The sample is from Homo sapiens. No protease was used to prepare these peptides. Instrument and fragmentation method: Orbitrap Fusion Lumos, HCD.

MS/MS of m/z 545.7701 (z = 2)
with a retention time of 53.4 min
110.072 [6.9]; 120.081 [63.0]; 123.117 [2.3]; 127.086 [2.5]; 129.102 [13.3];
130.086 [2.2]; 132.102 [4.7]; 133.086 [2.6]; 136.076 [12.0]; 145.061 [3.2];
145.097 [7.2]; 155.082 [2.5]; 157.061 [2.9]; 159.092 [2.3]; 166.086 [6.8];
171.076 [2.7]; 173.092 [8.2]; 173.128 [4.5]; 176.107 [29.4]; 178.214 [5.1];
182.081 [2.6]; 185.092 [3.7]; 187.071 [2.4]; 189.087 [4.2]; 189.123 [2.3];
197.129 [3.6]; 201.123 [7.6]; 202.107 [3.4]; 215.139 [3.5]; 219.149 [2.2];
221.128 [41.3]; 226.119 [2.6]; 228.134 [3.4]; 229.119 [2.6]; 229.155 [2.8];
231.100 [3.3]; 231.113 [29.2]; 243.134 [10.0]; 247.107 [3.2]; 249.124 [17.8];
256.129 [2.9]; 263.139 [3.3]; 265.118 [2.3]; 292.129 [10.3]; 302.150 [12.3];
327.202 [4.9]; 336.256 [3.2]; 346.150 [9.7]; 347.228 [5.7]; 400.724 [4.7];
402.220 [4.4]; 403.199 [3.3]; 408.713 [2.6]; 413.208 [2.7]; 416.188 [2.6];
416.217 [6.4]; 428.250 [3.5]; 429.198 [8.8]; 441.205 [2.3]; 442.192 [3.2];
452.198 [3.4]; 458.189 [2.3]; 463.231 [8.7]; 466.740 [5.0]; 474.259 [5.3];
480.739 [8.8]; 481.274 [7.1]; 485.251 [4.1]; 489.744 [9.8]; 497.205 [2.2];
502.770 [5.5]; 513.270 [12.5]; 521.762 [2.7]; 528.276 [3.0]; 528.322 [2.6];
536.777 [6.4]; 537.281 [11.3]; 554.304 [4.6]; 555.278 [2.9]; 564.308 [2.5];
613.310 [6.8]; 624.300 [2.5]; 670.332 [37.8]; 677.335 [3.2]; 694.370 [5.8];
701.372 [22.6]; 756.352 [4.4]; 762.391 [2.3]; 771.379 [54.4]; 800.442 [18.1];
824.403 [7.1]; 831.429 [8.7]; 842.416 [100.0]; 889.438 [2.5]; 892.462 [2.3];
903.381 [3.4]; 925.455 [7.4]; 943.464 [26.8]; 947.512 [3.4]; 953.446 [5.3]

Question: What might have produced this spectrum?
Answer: FTATGQRYF (prob. 99%)

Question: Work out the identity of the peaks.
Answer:
166.09: y1
485.25: y3
613.31: y4
670.33: y5
771.38: y6
842.42: y7
943.46: y8
249.12: b2
762.39: b7
925.46: b8
463.23: b8 2+
824.40: y7-H2O
231.11: b2-H2O
302.15: b3-H2O
403.20: b4-H2O
221.13: a2
145.10: internal-TA-CO
155.08: internal-TA-H2O
173.09: internal-TA
120.08: imm F
136.08: imm Y

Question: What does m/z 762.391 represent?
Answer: The m/z 762.391 peak is b7, meaning the first 7 residues (FTATGQR), charge 1+.

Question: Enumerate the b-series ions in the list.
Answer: b2, b7 and b8.

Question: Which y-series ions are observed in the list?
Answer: y1, y3, y4, y5, y6, y7 and y8.

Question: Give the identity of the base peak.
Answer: m/z 842.416 corresponds to y7, i.e. the last 7 residues (ATGQRYF), charge 1+.